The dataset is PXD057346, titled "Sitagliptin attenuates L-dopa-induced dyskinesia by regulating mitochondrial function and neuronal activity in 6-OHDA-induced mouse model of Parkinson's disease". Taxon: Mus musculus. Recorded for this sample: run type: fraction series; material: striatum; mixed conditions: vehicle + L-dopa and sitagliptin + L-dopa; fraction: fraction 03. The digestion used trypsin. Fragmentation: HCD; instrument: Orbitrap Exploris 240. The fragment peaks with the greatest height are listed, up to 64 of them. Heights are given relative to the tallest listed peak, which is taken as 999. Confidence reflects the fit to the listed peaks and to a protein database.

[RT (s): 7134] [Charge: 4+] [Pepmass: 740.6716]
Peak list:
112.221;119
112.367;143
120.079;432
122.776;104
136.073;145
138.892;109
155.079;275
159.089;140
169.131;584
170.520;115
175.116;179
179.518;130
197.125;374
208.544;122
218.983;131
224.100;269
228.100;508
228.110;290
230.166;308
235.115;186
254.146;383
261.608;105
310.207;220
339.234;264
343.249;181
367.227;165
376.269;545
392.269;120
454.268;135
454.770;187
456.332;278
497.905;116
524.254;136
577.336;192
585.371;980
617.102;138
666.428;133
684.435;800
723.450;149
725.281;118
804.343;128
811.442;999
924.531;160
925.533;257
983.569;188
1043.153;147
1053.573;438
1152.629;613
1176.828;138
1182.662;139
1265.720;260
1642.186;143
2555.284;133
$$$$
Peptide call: [+229.1629]-LIEVGPSGAQFLGPVIVEIPHFAALR
Posterior probability: 90%
Modifications: a TMT 6/10/11-plex tag on the N-terminus
Calculated mass: 2958.6898 Da
Mass error: -11.0 ppm
Share of listed intensity explained: 53%
Backbone bonds with an ion: 12 of 25
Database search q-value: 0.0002
Protein match: Ankyrin-2 (Ank2, Q8C8R3)
Position in protein: 1030-1055
Protein's organism: Mus musculus
Observed mass: 2958.657 Da
Fragment ions: 120.08 -> F immonium; 175.12 -> y1; 230.17 -> cleaved tag; 254.15 -> internal VGP; 310.21 -> internal PVI; 343.25 -> b1; 367.23 -> internal LGPV; 456.33 -> b2; 524.25 -> internal PHFAA; 577.34 -> y5; 585.37 -> b3; 666.43 -> b4-H2O; 684.44 -> b4; 723.45 -> b5-H2O; 811.44 -> y7; 924.53 -> y8; 925.53 -> b7; 1053.57 -> y9; 1152.63 -> y10; 1265.72 -> y11